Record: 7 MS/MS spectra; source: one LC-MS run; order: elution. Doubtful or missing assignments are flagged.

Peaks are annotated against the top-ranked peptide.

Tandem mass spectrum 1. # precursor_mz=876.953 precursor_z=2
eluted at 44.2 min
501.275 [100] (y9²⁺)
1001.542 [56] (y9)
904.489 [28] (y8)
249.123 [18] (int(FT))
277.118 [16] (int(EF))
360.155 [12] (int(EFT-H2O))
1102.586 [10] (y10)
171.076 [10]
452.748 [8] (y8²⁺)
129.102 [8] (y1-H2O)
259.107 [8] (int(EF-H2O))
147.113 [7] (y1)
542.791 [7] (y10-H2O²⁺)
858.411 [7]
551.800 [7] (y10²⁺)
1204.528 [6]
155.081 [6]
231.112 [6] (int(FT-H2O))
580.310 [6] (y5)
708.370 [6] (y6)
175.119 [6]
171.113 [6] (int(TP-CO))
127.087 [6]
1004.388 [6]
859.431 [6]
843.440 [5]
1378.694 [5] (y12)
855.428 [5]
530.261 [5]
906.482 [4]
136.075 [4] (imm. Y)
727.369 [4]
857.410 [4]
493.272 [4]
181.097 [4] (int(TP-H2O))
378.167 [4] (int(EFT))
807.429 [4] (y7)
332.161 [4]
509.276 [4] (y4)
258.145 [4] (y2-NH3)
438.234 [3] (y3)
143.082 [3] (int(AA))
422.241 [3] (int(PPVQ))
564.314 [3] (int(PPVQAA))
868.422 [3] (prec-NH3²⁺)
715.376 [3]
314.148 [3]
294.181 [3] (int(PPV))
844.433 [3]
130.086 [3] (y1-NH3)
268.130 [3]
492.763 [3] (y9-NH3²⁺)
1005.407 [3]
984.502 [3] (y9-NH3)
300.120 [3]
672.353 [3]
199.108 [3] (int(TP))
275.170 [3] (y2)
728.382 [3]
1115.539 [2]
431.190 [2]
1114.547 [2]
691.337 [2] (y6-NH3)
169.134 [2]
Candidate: [+42.0106]-FGKEFTPPVQAAYQK
Confidence: 0.95
Bonds covered: 11 of 14

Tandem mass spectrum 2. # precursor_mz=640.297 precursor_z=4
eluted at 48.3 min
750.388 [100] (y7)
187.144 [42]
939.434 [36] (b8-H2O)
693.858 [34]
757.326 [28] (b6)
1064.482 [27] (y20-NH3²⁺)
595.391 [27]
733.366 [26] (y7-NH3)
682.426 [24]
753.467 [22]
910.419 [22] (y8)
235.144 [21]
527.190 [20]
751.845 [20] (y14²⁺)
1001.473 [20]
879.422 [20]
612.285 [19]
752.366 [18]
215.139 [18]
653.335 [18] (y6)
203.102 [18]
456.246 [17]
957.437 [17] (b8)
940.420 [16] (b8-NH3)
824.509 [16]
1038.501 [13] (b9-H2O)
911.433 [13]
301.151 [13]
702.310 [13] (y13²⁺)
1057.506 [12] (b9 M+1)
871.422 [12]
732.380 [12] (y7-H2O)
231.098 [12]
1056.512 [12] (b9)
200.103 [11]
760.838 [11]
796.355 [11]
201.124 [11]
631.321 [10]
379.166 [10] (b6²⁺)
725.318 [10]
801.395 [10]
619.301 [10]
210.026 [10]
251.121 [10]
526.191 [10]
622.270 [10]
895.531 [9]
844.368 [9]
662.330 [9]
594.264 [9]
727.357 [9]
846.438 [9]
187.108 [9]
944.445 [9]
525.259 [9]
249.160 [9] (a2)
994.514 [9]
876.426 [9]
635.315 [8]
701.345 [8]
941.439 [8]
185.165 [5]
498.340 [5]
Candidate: YLHNNN[+0.9840]ISVVGSSDFC[+57.0215]PPGHNTK
Confidence: 0.40
Alternative assignments: YLHN[+0.9840]NNISVVGSSDFC[+57.0215]PPGHNTK, 0.25; YLHNN[+0.9840]NISVVGSSDFC[+57.0215]PPGHNTK, 0.20
These differ only in where the modification sits.

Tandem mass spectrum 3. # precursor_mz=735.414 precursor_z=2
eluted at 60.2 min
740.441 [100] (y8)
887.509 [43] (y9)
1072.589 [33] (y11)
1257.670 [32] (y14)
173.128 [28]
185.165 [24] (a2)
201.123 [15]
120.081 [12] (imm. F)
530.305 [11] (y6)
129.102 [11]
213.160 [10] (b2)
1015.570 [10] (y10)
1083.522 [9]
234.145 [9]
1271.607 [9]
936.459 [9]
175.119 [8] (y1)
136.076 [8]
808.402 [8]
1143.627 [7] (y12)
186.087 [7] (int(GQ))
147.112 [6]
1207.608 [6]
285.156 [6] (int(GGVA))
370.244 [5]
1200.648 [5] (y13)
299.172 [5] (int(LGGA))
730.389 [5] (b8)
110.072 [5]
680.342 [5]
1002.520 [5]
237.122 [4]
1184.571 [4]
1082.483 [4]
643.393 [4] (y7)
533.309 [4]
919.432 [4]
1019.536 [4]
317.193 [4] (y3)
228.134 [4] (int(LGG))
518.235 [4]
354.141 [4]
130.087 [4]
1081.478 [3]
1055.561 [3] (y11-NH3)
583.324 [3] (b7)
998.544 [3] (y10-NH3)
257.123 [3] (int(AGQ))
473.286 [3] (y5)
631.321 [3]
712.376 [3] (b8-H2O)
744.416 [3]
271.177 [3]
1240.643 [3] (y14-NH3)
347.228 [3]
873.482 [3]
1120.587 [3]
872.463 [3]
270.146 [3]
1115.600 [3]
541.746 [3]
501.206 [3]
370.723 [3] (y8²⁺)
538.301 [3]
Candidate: VLGGAGQFPLGGVAAR
Confidence: 0.99
Bonds covered: 12 of 15

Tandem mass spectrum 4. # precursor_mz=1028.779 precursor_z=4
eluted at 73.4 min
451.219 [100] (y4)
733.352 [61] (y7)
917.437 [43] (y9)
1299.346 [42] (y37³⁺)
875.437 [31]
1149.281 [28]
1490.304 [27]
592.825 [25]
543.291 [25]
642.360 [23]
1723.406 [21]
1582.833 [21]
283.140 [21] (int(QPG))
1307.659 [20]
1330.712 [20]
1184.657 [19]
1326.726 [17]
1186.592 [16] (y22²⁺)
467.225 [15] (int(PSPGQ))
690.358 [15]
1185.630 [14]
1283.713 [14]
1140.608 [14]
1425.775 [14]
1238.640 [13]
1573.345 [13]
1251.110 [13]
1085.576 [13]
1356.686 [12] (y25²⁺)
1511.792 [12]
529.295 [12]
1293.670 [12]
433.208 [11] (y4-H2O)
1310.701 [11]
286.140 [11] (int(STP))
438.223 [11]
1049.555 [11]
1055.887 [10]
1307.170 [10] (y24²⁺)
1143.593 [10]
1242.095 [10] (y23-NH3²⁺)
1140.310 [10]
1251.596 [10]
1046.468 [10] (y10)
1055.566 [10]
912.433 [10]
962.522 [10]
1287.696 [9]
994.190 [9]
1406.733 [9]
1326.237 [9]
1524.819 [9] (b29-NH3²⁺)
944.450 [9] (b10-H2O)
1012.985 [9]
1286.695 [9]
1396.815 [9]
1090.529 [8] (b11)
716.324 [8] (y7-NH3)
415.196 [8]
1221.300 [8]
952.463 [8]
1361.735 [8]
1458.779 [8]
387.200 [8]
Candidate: SQPGSTPLHGQPLVVLQGNNIILEHHVAQEPSPGQPSTF at M+1
Confidence: 0.40
Alternative assignments: SQPGSTPLHGQPLVVLQ[+0.9840]GNNIILEHHVAQEPSPGQPSTF, 0.10

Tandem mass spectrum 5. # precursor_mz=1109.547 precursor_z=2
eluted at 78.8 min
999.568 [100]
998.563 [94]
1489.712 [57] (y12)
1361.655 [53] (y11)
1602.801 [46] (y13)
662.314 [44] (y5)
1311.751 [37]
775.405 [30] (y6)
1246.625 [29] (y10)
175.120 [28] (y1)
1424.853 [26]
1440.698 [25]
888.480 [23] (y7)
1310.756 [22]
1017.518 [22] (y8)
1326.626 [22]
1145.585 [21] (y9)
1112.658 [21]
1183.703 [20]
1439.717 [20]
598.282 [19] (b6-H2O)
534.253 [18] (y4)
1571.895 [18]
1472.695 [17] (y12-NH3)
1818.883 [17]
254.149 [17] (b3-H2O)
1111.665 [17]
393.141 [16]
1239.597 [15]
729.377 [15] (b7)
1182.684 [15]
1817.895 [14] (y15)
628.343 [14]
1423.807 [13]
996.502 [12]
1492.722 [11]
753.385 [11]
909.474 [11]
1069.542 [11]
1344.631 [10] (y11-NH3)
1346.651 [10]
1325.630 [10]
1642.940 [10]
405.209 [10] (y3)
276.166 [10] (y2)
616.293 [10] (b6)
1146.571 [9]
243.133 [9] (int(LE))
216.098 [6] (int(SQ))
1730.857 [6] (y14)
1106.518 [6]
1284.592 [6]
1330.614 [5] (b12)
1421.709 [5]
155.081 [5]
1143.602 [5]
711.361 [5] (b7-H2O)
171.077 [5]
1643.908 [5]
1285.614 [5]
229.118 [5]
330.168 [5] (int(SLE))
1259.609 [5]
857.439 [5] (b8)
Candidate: ASLESQLQDTQELLQEETR
Confidence: 0.99
Bonds covered: 15 of 18

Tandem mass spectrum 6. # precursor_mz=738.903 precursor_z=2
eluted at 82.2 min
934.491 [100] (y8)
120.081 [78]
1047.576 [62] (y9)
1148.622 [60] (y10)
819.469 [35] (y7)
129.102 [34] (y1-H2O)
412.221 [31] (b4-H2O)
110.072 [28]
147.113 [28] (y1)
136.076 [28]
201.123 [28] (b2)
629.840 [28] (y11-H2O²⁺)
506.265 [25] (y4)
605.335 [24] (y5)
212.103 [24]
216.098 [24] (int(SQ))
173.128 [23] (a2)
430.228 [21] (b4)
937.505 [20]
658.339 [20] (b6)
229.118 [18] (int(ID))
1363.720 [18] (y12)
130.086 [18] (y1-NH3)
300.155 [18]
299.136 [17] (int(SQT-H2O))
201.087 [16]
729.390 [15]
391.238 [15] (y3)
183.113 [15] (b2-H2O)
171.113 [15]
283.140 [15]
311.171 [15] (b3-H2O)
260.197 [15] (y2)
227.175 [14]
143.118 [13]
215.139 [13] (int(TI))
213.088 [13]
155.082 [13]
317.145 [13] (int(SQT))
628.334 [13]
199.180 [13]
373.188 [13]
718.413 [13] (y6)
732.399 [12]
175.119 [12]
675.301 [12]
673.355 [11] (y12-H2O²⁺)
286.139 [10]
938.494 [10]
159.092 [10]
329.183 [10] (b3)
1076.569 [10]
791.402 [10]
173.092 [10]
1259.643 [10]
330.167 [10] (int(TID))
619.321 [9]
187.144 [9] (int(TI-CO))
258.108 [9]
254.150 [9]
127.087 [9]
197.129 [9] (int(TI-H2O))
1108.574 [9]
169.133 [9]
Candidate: ISQTIDTIVDMIK
Confidence: 0.99
Bonds covered: 12 of 12

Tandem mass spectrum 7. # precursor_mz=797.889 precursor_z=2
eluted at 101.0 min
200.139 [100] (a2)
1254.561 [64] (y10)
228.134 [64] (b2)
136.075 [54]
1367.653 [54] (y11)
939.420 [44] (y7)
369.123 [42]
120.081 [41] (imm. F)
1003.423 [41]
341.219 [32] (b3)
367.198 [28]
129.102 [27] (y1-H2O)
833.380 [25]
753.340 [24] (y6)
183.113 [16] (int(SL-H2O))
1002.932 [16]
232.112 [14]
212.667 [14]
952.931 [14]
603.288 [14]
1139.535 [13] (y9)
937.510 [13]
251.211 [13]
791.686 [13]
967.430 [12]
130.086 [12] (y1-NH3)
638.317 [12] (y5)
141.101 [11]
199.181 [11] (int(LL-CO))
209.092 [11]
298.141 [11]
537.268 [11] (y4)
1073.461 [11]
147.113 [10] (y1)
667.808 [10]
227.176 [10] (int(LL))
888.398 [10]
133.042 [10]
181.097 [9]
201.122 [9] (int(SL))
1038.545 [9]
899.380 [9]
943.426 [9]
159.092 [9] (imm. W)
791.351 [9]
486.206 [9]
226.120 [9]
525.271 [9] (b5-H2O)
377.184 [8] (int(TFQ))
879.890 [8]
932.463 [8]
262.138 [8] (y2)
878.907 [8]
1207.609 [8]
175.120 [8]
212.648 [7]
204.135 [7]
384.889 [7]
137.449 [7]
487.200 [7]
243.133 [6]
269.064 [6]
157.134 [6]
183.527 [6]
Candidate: NLLDSLWDTFQN[+0.9840]K
Confidence: 0.95
Bonds covered: 9 of 12

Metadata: Organism of origin: Homo sapiens. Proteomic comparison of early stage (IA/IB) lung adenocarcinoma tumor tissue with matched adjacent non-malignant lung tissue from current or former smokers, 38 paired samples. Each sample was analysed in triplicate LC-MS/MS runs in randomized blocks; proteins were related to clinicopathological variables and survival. Sample details: material: lung tissue; clinical group: adjacent non-malignant lung tissue; method: nanoLC-MS/MS, Q Exactive Plus, data-dependent, label-free. Fragmentation method: HCD.